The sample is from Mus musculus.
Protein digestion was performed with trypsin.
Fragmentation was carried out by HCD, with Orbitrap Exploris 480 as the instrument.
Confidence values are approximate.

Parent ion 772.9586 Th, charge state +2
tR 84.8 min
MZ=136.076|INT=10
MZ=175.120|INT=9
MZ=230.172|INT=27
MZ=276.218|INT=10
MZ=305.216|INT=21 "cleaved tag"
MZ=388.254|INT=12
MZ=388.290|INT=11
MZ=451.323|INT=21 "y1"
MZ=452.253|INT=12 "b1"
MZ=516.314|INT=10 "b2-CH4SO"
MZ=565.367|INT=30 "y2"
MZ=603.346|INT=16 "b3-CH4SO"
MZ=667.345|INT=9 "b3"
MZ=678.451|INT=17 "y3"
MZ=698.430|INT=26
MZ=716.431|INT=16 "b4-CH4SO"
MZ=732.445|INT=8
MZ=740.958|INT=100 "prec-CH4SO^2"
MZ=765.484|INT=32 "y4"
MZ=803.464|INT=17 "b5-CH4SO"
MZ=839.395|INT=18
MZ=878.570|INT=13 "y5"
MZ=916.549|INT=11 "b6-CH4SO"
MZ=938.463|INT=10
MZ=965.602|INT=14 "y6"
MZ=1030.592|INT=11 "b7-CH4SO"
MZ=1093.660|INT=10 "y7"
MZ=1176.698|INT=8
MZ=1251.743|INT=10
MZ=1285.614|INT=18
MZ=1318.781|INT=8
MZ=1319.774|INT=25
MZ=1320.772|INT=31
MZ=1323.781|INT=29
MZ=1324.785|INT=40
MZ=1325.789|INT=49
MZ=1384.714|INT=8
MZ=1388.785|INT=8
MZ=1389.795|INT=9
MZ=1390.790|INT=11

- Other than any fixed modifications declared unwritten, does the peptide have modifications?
  Yep: a TMTpro tag on the N-terminus, oxidation on M1 and a TMTpro tag on K8.

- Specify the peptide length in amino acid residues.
  It contains 8 residues.

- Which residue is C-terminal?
  K (lysine).

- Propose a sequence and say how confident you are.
  (+304.21)-M(+15.99)QSLSLNK(+304.21), probability 0.99

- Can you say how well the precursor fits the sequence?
  The mass error is +8.9 ppm, as the calculated m/z is 772.9517.

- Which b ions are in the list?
  b1 and b3.

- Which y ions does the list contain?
  y1, y2, y3, y4, y5, y6 and y7.